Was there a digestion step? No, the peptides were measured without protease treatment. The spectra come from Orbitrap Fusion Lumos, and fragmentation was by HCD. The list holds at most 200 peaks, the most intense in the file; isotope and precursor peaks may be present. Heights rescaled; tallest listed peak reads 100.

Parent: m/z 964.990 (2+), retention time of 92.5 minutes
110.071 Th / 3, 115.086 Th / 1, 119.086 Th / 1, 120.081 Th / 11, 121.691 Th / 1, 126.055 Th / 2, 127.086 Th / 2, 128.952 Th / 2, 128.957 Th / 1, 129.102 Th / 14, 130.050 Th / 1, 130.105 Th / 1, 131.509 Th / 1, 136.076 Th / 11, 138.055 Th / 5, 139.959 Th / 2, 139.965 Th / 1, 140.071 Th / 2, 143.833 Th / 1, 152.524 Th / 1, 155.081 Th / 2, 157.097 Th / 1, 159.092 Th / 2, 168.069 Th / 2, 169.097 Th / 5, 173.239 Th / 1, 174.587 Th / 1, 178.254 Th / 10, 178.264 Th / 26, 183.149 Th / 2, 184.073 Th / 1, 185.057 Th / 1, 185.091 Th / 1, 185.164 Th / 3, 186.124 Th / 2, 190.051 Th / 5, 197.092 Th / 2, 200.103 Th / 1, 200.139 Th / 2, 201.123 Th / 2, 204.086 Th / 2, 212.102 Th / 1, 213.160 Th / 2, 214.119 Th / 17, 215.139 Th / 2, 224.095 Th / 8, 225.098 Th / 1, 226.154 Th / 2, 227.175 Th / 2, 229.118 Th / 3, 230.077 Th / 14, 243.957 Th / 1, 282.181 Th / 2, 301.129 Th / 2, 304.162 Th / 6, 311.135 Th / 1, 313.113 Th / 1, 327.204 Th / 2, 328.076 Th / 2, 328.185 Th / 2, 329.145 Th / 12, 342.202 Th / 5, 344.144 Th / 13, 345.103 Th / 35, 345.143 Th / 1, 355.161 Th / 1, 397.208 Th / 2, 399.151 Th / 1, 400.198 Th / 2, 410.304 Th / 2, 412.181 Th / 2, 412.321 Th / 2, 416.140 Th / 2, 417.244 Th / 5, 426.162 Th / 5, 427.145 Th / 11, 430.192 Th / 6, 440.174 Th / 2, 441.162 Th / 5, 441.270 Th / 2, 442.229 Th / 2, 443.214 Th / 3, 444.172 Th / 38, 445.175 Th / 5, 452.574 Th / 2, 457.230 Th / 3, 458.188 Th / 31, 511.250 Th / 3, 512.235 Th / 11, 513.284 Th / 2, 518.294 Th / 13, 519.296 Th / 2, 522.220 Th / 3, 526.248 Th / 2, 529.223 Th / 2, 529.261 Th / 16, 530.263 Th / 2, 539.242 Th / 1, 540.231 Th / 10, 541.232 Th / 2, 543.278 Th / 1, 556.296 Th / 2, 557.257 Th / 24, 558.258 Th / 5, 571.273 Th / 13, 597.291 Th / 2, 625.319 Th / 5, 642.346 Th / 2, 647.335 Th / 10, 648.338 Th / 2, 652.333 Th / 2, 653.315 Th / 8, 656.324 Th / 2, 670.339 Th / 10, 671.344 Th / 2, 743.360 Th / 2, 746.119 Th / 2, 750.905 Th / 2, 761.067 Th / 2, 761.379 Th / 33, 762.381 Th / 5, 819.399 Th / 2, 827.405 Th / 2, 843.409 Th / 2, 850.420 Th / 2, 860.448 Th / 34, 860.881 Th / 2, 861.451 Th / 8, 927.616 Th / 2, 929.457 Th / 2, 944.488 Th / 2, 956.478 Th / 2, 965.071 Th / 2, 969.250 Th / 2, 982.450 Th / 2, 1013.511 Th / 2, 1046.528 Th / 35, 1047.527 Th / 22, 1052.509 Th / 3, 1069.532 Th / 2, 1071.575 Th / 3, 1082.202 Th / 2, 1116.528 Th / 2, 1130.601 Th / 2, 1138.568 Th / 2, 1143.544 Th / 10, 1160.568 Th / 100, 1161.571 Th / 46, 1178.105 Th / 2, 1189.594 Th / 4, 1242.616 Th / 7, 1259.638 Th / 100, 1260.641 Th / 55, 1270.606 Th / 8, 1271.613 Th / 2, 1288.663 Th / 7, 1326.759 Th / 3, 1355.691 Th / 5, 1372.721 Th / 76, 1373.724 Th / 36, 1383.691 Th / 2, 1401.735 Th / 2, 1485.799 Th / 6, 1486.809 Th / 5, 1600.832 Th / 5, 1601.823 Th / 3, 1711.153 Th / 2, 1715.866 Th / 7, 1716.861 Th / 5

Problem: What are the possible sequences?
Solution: VNDDIIVNWVNETLRE (99%)

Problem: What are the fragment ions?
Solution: 1259.638 y(10) | 1160.568 y(9) | 1372.721 y(11) | 1260.641 y(10) 13C | 1161.571 y(9) 13C | 444.172 b(4) | 1373.724 y(11) 13C | 1046.528 y(8) | 345.103 int(NDD) | 860.448 y(7) | 761.379 y(6) | 458.188 int(NDDI) | 557.257 b(5) | 1047.527 y(8) 13C | 214.119 b(2) | 529.261 a(5) | 230.077 int(ND) | 518.294 y(4) | 344.144 int(DDI) | 329.145 b(3) | 427.145 b(4)-NH3 | 1143.544 y(9)-NH3 | 670.339 b(6) | 647.335 y(5) | 540.231 b(5)-NH3 | 861.451 y(7) 13C | 653.315 b(6)-NH3 | 1242.616 y(10)-NH3 | 1715.866 y(14) | 304.162 y(2) | 1485.799 y(12) | 762.381 y(6) 13C | 342.202 int(DII) | 558.258 b(5) 13C | 417.244 y(3) | 1355.691 y(11)-NH3 | 426.162 b(4)-H2O | 1600.832 y(13) | 1716.861 y(14) 13C | 1486.809 y(12) 13C | 445.175 b(4) 13C | 457.230 int(DDII) | 185.164 int(IV-CO) | 229.118 int(DI) | 1052.509 b(9)-NH3 | 1601.823 y(13) 13C | 327.204 int(IVN) | 213.160 int(IV) | 956.478 p-NH3 2+ | 400.198 int(VNW) | 197.092 b(2)-NH3 | 186.124 a(2) | 201.123 int(DI-CO) | 642.346 a(6) | 227.175 int(II) | 671.344 b(6) 13C | 1069.532 b(9) | 530.263 a(5) 13C | 215.139 int(TL) | 441.270 int(DIIV) | 648.338 y(5) 13C | 652.333 b(6)-H2O | 513.284 int(IVNW) | 519.296 y(4) 13C | 159.092 W immonium | 301.129 int(NW) | 541.232 b(5)-NH3 13C | 345.143 int(NET) | 539.242 b(5)-H2O | 311.135 b(3)-H2O | 130.050 y(1)-H2O